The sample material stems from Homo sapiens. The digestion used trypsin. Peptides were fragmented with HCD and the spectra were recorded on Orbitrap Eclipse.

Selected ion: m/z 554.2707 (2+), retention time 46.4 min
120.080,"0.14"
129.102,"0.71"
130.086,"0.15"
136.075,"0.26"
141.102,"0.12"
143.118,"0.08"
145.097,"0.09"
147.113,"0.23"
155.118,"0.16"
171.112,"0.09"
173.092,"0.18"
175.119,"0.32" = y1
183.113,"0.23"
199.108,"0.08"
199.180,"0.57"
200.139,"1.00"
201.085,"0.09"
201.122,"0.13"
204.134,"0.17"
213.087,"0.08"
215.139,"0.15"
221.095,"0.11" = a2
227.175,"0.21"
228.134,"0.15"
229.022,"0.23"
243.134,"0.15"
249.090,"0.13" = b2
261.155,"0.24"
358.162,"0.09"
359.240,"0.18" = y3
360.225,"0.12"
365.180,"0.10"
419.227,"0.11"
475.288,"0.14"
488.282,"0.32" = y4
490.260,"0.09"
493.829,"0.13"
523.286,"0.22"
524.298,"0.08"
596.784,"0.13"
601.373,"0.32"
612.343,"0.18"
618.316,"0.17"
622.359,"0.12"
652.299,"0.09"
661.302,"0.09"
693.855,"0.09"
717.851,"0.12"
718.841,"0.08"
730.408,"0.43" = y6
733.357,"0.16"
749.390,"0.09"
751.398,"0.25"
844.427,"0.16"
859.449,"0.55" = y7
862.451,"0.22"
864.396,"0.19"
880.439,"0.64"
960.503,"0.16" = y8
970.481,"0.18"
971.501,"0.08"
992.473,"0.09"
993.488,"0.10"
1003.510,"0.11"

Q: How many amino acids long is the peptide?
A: 9 residues long.

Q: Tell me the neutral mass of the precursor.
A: 1106.527 Da, obtained as 2 × (m/z − 1.00728).

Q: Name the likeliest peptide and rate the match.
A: M[+15.9949]TEELEALR
Confidence: secure

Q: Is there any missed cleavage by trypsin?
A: No, none.